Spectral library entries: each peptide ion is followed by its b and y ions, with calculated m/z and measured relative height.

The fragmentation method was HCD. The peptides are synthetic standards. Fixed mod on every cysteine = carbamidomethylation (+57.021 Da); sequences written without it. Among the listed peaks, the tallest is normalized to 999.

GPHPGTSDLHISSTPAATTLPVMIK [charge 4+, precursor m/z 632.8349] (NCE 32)
<pre>
147.11 (97) "y1"
155.08 (38) "b2"
260.20 (85) "y2"
292.14 (316) "b3"
294.18 (121) "y5++"
350.72 (22) "y6++"
389.19 (10) "b4"
391.24 (156) "y3"
451.77 (11) "y8++"
490.31 (51) "y4"
500.24 (174) "b10++"
519.25 (10) "b16+++"
542.93 (11) "b17+++"
547.26 (29) "b6"
556.78 (106) "b11++"
576.62 (12) "b18+++"
587.36 (999) "y5"
600.29 (155) "b12++"
643.81 (73) "b13++"
694.33 (464) "b14++"
700.44 (284) "y6"
742.86 (24) "b15++"
749.32 (123) "b8"
778.38 (489) "b16++"
801.49 (244) "y7"
813.90 (222) "b17++"
862.41 (79) "b9"
864.42 (35) "b18++"
902.54 (156) "y8"
914.94 (40) "b19++"
973.58 (88) "y9"
999.46 (47) "b10"
1044.61 (16) "y10"
1112.55 (29) "b11"
1286.61 (9) "b13"
1387.66 (23) "b14"
</pre>

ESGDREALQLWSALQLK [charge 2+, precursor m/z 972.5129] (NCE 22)
<pre>
147.11 (124) "y1"
260.20 (168) "y2"
388.26 (192) "y3"
501.34 (108) "y4"
659.41 (365) "y6"
778.45 (999) "y13++"
842.92 (437) "b15++"
845.49 (218) "y7"
899.46 (793) "b16++"
907.99 (967) "y16++"
986.45 (209) "b9"
1099.54 (248) "b10"
1270.75 (116) "y11"
1443.69 (154) "b13"
1556.77 (160) "b14"
1797.91 (184) "b16"
</pre>

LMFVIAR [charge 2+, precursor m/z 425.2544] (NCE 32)
<pre>
175.12 (197) "y1"
245.13 (127) "b2"
246.16 (46) "y2"
303.19 (5) "y5++"
359.24 (225) "y3"
392.20 (21) "b3"
458.31 (258) "y4"
605.38 (999) "y5"
736.42 (235) "y6"
</pre>

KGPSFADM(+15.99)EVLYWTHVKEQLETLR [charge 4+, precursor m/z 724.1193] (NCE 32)
<pre>
175.12 (466) "y1"
186.12 (25) "b2"
288.20 (70) "y2"
352.17 (35) "b7++"
370.21 (40) "b4"
389.25 (98) "y3"
425.69 (222) "b8++"
451.92 (30) "y11+++"
490.21 (334) "b9++"
508.79 (84) "y8++"
513.95 (66) "y12+++"
517.28 (104) "b5"
518.29 (135) "y4"
539.75 (77) "b10++"
558.32 (58) "y9++"
568.30 (94) "y13+++"
588.31 (97) "b6"
596.29 (47) "b11++"
606.00 (124) "y14+++"
626.85 (384) "y10++"
631.38 (86) "y5"
677.38 (482) "y11++"
703.34 (332) "b7"
759.44 (105) "y6"
770.42 (632) "y12++"
850.38 (195) "b8"
851.95 (999) "y13++"
888.48 (184) "y7"
908.49 (955) "y14++"
958.03 (204) "y15++"
979.42 (496) "b9"
1016.57 (254) "y8"
1022.55 (73) "y16++"
1078.49 (153) "b10"
1115.64 (135) "y9"
1191.57 (78) "b11"
1252.70 (51) "y10"
</pre>

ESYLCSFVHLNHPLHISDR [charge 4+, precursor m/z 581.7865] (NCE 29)
<pre>
175.12 (70) "y1"
217.08 (51) "b2"
314.16 (65) "y5++"
377.18 (30) "y3"
380.15 (19) "b3"
419.23 (180) "y7++"
446.91 (63) "y11+++"
479.93 (37) "y12+++"
487.76 (39) "y8++"
490.26 (43) "y4"
528.95 (64) "y13+++"
544.78 (41) "y9++"
557.96 (353) "y14+++"
601.33 (69) "y10++"
611.31 (999) "y15+++"
627.32 (78) "y5"
649.00 (358) "y16+++"
649.99 (87) "b16+++"
669.85 (165) "y11++"
703.35 (116) "y17+++"
719.39 (79) "y12++"
732.37 (28) "y18+++"
740.40 (16) "y6"
744.34 (13) "b12++"
792.92 (40) "y13++"
836.44 (93) "y14++"
837.46 (100) "y7"
916.45 (71) "y15++"
917.94 (11) "b15++"
</pre>

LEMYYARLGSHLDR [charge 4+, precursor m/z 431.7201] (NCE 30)
<pre>
175.12 (170) "y1"
243.13 (121) "b2"
270.65 (28) "y4++"
290.15 (23) "y2"
342.19 (14) "y9+++"
396.55 (69) "y10+++"
403.23 (66) "y3"
450.90 (146) "y11+++"
477.27 (49) "y8++"
478.91 (19) "b12+++"
494.58 (30) "y12+++"
512.79 (292) "y9++"
540.29 (27) "y4"
594.32 (999) "y10++"
627.32 (23) "y5"
675.85 (947) "y11++"
684.34 (40) "y6"
741.37 (49) "y12++"
797.43 (29) "y7"
</pre>

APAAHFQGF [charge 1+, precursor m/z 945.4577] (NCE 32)
<pre>
240.13 (97) "b3"
311.17 (144) "b4"
448.23 (999) "b5"
498.23 (115) "y4"
595.30 (841) "b6"
635.29 (371) "y5"
706.33 (174) "y6"
723.36 (427) "b7"
874.42 (115) "y8"
</pre>

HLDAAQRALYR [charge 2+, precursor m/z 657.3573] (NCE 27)
<pre>
175.12 (246) "y1"
251.15 (181) "b2"
338.18 (23) "y2"
366.18 (134) "b3"
437.21 (24) "b4"
439.25 (20) "y7++"
474.77 (999) "y8++"
488.77 (19) "b9++"
522.30 (64) "y4"
532.29 (142) "y9++"
570.30 (30) "b10++"
588.83 (61) "y10++"
792.41 (46) "b7"
948.54 (126) "y8"
976.53 (23) "b9"
1063.56 (38) "y9"
1139.60 (159) "b10"
</pre>

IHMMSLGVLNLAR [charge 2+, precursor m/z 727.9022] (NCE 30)
<pre>
175.12 (78) "y1"
246.16 (10) "y2"
251.15 (647) "b2"
359.24 (9) "y3"
382.19 (381) "b3"
473.28 (32) "y4"
513.23 (42) "b4"
586.37 (78) "y5"
600.26 (34) "b5"
671.36 (397) "y12++"
685.44 (42) "y6"
713.35 (16) "b6"
742.46 (256) "y7"
770.37 (10) "b7"
855.54 (125) "y8"
869.44 (11) "b8"
942.57 (334) "y9"
982.52 (12) "b9"
1073.61 (562) "y10"
1096.56 (13) "b10"
1204.65 (999) "y11"
</pre>

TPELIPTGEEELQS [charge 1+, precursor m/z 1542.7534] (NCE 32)
<pre>
199.11 (276) "b2"
234.11 (44) "y2"
328.15 (717) "b3"
347.19 (41) "y3"
441.23 (999) "b4"
554.32 (340) "b5"
938.48 (46) "b9"
989.44 (608) "y9"
1102.53 (51) "y10"
</pre>

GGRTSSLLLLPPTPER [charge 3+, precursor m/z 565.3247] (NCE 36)
<pre>
175.12 (117) "y1"
271.15 (10) "b3"
300.16 (79) "y5++"
304.16 (12) "y2"
330.18 (13) "b7++"
348.69 (333) "y6++"
386.72 (20) "b8++"
401.21 (89) "y3"
502.26 (36) "y4"
546.26 (19) "b6"
548.33 (16) "b11++"
599.31 (395) "y5"
659.35 (245) "b7"
696.37 (999) "y6"
772.43 (562) "b8"
809.45 (83) "y7"
885.52 (464) "b9"
922.54 (35) "y8"
998.60 (108) "b10"
1095.65 (39) "b11"
</pre>

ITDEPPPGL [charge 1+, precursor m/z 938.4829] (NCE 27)
<pre>
189.12 (3) "y2"
215.14 (4) "b2"
286.18 (61) "y3"
330.17 (12) "b3"
383.23 (322) "y4"
459.21 (19) "b4"
480.28 (999) "y5"
556.26 (51) "b5"
609.32 (8) "y6"
653.31 (61) "b6"
750.37 (10) "b7"
807.39 (19) "b8"
</pre>

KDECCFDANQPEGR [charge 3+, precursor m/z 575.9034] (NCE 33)
<pre>
175.12 (51) "y1"
181.10 (6) "y3++"
187.09 (4) "b3++"
229.62 (183) "y4++"
232.14 (240) "y2"
244.13 (39) "b2"
267.10 (4) "b4++"
347.12 (8) "b5++"
350.67 (6) "y6++"
361.18 (100) "y3"
373.17 (51) "b3"
420.65 (5) "b6++"
458.24 (999) "y4"
478.17 (35) "b7++"
513.69 (12) "b8++"
533.20 (75) "b4"
570.71 (12) "b9++"
586.29 (112) "y5"
634.74 (33) "b10++"
693.23 (174) "b5"
700.34 (117) "y6"
771.37 (52) "y7"
840.30 (64) "b6"
886.40 (32) "y8"
955.33 (160) "b7"
1026.37 (74) "b8"
1033.47 (3) "y9"
1140.41 (29) "b9"
1268.47 (3) "b10"
</pre>

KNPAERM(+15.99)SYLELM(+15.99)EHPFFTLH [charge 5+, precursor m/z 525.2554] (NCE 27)
<pre>
156.08 (600) "y1"
243.15 (18) "b2"
269.16 (67) "y2"
310.82 (22) "b8+++"
340.20 (20) "b3"
370.21 (32) "y3"
381.20 (90) "y6++"
392.18 (28) "y9+++"
422.21 (34) "b7++"
429.88 (127) "y10+++"
445.88 (30) "b11+++"
449.73 (26) "y7++"
465.73 (450) "b8++"
514.25 (93) "y8++"
517.28 (53) "y4"
547.26 (999) "b9++"
587.77 (366) "y9++"
603.80 (443) "b10++"
644.31 (469) "y10++"
664.35 (104) "y5"
668.32 (391) "b11++"
708.83 (322) "y11++"
724.86 (37) "b12++"
761.40 (145) "y6"
765.38 (98) "y12++"
898.46 (22) "y7"
1027.50 (22) "y8"
</pre>